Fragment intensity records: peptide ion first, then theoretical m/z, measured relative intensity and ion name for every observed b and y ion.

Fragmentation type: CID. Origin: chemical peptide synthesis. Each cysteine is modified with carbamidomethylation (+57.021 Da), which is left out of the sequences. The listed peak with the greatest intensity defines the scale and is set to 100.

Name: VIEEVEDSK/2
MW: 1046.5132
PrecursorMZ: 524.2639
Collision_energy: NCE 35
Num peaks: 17
213.160 21 b2
234.145 4 y2
289.145 2 y5 2+
342.202 6 b3
349.172 6 y3
418.188 3 y7 2+
471.245 11 b4
474.730 6 y8 2+
478.214 15 y4
570.313 5 b5
577.283 8 y5
699.356 5 b6
706.325 15 y6
814.383 6 b7
835.368 100 y7
901.415 2 b8
948.452 4 y8

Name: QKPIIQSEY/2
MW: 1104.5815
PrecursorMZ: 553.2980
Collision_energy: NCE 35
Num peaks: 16
182.081 51 y1
257.161 2 b2
290.694 2 b5 2+
311.124 11 y2
354.214 4 b3
398.156 36 y3
462.761 100 b8 2+
467.298 14 b4
489.269 3 y8 2+
526.214 48 y4
580.382 13 b5
639.298 21 y5
708.440 22 b6
795.472 22 b7
849.435 57 y7
924.515 38 b8

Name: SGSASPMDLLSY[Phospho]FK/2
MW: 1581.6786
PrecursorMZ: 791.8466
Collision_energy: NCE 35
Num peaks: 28
232.093 1 b3
294.181 6 y2
303.130 3 b4
390.162 13 b5
487.215 1 b6
537.211 14 y3
548.743 1 y8 2+
597.269 9 y9 2+
618.255 4 b7
624.243 28 y4
640.785 16 y10 2+
676.304 7 y11 2+
719.820 10 y12 2+
733.282 8 b8
737.327 13 y5
748.331 7 y13 2+
846.366 4 b9
850.411 10 y6
959.450 9 b10
965.438 11 y7
1046.482 4 b11
1096.479 4 y8
1193.531 100 y9
1280.563 24 y10
1289.512 5 b12
1351.600 3 y11
1436.580 3 b13
1438.632 1 y12

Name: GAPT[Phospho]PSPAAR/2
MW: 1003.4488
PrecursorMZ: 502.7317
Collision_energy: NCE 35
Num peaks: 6
390.176 6 y7 2+
407.133 2 b4
414.246 1 y4
438.702 100 y8 2+
474.221 6 y9 2+
598.331 6 y6

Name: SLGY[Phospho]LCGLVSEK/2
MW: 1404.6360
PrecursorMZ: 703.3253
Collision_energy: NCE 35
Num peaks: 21
201.123 1 b2
258.145 5 b3
276.155 3 y2
363.187 44 y3
462.256 33 y4
501.174 29 b4
575.340 7 y5
603.267 100 y10 2+
614.259 21 b5
632.361 49 y6
659.809 9 y11 2+
774.289 17 b6
792.392 56 y7
831.311 3 b7
905.476 60 y8
944.395 15 b8
1043.463 32 b9
1130.495 3 b10
1148.506 14 y9
1205.527 65 y10
1259.538 8 b11

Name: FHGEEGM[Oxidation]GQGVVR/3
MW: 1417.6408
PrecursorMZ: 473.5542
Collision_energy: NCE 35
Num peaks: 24
175.119 6 y1
187.132 1 y3 2+
274.187 18 y2
279.672 4 y5 2+
285.135 9 b2
308.182 13 y6 2+
342.156 1 b3
373.256 14 y3
381.700 11 y7 2+
402.653 39 b7 2+
410.211 8 y8 2+
430.277 100 y4
431.163 39 b8 2+
495.193 41 b9 2+
523.703 7 b10 2+
558.336 20 y5
567.764 4 y11 2+
573.238 16 b11 2+
600.241 9 b5
615.357 46 y6
622.772 12 b12 2+
657.263 11 b6
804.298 20 b7
861.320 4 b8

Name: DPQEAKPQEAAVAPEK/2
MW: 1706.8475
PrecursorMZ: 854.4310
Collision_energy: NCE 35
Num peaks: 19
373.208 4 y3
444.245 4 y4
512.241 2 b9 2+
541.225 7 b5
619.841 2 y12 2+
668.331 1 b13 2+
669.320 1 b6
684.362 2 y13 2+
685.388 2 y7
748.391 2 y14 2+
781.378 2 b15 2+
796.918 100 y15 2+
814.430 1 y8
1039.542 17 y10
1165.548 2 b11
1167.637 3 y11
1238.674 4 y12
1264.617 5 b12
1335.654 2 b13

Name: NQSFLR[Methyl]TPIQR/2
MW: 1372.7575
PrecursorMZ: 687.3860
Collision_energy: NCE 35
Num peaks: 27
243.109 48 b2
303.178 15 y2
307.685 3 y5 2+
330.141 9 b3
380.709 5 b6 2+
392.743 17 y6 2+
416.262 20 y3
431.233 19 b7 2+
449.285 8 y7 2+
477.209 23 b4
479.759 4 b8 2+
513.314 100 y4
522.819 20 y8 2+
536.301 20 b9 2+
566.335 26 y9 2+
590.293 49 b5
600.330 12 b10 2+
614.362 92 y5
630.365 41 y10 2+
760.410 33 b6
784.479 10 y6
861.458 41 b7
897.563 7 y7
958.510 12 b8
1071.595 47 b9
1131.663 24 y9
1199.653 89 b10

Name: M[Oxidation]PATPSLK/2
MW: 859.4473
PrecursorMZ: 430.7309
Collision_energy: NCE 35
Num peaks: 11
147.113 10 y1
245.095 42 b2
260.197 16 y2
316.133 23 b3
417.180 19 b4
444.282 42 y4
545.329 55 y5
601.265 10 b6
616.366 100 y6
713.419 61 y7
714.349 26 b7

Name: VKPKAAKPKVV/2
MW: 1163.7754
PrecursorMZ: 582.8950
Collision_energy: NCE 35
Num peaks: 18
228.171 6 b2
410.774 9 b8 2+
420.787 2 y8 2+
442.302 8 y4
453.318 3 b4
469.313 100 y9 2+
474.821 7 b9 2+
524.355 18 b5
533.361 9 y10 2+
570.397 5 y5
595.393 3 b6
641.434 4 y6
712.472 14 y7
723.488 4 b7
820.540 17 b8
840.567 2 y8
937.619 66 y9
948.635 1 b9

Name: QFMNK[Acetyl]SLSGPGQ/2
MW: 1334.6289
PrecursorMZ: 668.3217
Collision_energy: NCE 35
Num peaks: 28
276.134 4 b2
301.151 36 y3
358.172 69 y4
389.681 5 b6 2+
407.175 13 b3
408.217 6 y8 2+
445.204 93 y5
446.223 16 b7 2+
465.238 3 y9 2+
489.739 5 b8 2+
518.250 1 b9 2+
521.218 16 b4
530.758 4 y10 2+
558.288 25 y6
566.776 10 b10 2+
595.287 13 b11 2+
604.292 25 y11 2+
645.320 88 y7
691.323 61 b5
778.355 25 b6
815.426 14 y8
891.439 100 b7
929.469 18 y9
978.471 85 b8
1035.493 48 b9
1060.509 2 y10
1132.546 1 b10
1189.567 16 b11

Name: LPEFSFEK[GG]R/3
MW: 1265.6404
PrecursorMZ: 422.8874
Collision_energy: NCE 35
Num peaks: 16
175.119 2 y1
209.132 2 y2 2+
211.144 2 b2
273.653 1 y3 2+
340.187 1 b3
347.188 7 y4 2+
390.704 2 y5 2+
417.257 7 y2
464.238 3 y6 2+
487.255 2 b4
528.759 8 y7 2+
546.299 9 y3
574.287 6 b5
577.285 100 y8 2+
693.368 1 y4
721.356 3 b6

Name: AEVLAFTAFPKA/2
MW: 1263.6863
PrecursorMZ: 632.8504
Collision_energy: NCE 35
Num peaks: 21
201.087 9 b2
218.150 7 y2
300.155 16 b3
315.203 56 y3
391.216 1 y7 2+
413.239 11 b4
462.271 100 y4
483.276 2 y9 2+
484.277 22 b5
532.811 9 y10 2+
533.308 25 y5
588.327 4 b11 2+
597.332 4 y11 2+
732.393 10 b7
781.424 51 y7
803.430 58 b8
852.461 44 y8
950.498 52 b9
965.545 24 y9
1047.551 3 b10
1064.614 14 y10

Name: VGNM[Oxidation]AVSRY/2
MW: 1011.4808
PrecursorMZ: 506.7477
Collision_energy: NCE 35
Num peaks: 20
157.097 2 b2
182.081 10 y1
262.645 2 y4 2+
271.140 8 b3
338.182 19 y2
371.681 5 y6 2+
416.211 55 b8 2+
418.175 20 b4
425.214 100 y3
428.703 49 y7 2+
457.213 12 y8 2+
489.213 42 b5
524.283 55 y4
588.281 18 b6
595.320 53 y5
675.313 3 b7
742.355 16 y6
831.414 7 b8
856.398 6 y7
913.420 14 y8